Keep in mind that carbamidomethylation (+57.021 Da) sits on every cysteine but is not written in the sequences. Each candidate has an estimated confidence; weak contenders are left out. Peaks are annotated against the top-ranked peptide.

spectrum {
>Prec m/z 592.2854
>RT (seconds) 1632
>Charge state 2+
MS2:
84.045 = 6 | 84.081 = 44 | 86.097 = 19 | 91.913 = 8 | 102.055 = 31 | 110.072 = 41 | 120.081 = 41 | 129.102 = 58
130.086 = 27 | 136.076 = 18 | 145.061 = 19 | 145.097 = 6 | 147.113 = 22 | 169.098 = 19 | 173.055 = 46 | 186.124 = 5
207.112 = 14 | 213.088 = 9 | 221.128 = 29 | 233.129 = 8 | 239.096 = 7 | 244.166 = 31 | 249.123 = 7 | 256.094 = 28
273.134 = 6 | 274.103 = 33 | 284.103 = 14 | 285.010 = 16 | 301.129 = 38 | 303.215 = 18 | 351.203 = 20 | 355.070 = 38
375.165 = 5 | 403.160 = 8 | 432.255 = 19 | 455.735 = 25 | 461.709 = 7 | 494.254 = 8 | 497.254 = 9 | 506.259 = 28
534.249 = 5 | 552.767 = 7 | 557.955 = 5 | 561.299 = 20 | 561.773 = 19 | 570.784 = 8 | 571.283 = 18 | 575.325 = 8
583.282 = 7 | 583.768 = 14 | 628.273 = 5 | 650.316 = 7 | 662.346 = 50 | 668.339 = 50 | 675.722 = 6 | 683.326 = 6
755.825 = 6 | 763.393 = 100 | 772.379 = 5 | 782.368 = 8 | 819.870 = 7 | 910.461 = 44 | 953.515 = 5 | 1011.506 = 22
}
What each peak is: y1+ +K 147.113, y2+ +R 303.215, y3+ +E 432.255, y4+ +E 561.299, y5+ +T 662.346, y6+ +T 763.393, y7+ +F 910.461, y7++ 455.735, y8+ +T 1011.506, y8++ 506.259, b1+ +(+43.01)-E 173.055, b2+ +T 274.103, y1-H2O+ 129.102, y1-NH3+ 130.086, y8-H2O++ 497.254, b2-H2O+ 256.094, b3-H2O+ 403.160, a1+ 145.061, precursor-H2O++ 583.282, precursor-NH3++ 583.768, int TF-CO 221.128, int TF 249.123, immonium E-H2O 84.045, immonium K-NH3 84.081, immonium E 102.055, immonium F 120.081
Plausible peptides:
* (+43.01)-ETFTTEERK | 0.99
Modified residues: carbamylation on the N-terminus
Chemical formula: C49H78N14O20
Error: +3.9 ppm
Share of listed intensity explained: 60%
Backbone bonds with an ion: 8 of 8
Source protein: 2-oxoadipate dehydrogenase complex component E1 (DHTKD1, Q96HY7)

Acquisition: Organism(s): Homo sapiens. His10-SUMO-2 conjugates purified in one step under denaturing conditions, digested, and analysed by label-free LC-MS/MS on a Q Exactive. Sample conditions: strain: U2OS; treatment: hydroxyurea; time: 24 h; extract: His10-SUMO-2 conjugate purification (denaturing). Enzyme used for proteolysis: trypsin. Precursor fragmentation: HCD.